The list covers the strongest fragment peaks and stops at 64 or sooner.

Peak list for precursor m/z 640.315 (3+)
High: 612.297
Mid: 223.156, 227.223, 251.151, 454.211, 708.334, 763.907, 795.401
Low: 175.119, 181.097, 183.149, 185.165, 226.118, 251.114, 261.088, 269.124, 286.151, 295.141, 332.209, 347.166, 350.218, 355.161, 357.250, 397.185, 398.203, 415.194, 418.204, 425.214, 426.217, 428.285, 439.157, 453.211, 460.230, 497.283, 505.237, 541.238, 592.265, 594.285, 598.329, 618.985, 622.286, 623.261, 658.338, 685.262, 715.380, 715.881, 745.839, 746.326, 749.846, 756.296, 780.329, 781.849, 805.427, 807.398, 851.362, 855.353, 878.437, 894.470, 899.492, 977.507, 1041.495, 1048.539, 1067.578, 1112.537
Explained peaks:
* 357.250 = y3
* 428.285 = y4
* 658.338 = y6
* 795.401 = y7
* 398.203 = y7^2
* 894.470 = y8
* 1041.495 = y9
* 1112.537 = y10
* 251.151 = b2
* 350.218 = b3
* 594.285 = b5
* 708.334 = b6
* 807.398 = b7
* 878.437 = b8
* 746.326 = b13^2
* 781.849 = b14^2
* 977.507 = y9-CH4SO
* 1048.539 = y10-CH4SO
* 332.209 = b3-H2O
* 223.156 = a2
* 618.985 = precursor-CH4SO^3
* 439.157 = internal HDDA
Possible peptides: {"HLVEN[Deamidated]NVAM[Oxidation]VHDDAPLK": "85%", "HLVENN[Deamidated]VAM[Oxidation]VHDDAPLK": "10%"}
PTMs: deamidation on N5 and oxidation on M9; Calculated mass: 1917.9255 Da; Bonds covered: 11 of 16; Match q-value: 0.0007; Protein: Vitellogenin 2 (vtg2, Q1MTC4); Residues: 316-332; Species: Danio rerio; Precursor neutral mass: 1917.923 Da; Residues whose order the peaks leave open: H1-L2, E4-N5, P15-K17

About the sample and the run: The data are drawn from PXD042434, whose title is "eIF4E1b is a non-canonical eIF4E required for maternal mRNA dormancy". Origin (species): Danio rerio. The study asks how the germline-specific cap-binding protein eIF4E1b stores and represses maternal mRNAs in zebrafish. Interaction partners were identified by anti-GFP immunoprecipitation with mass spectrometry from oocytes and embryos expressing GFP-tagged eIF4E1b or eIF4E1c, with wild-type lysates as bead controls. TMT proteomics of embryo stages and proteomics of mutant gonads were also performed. Digestion of the proteins employed trypsin. The technique used to fragment the peptides was HCD.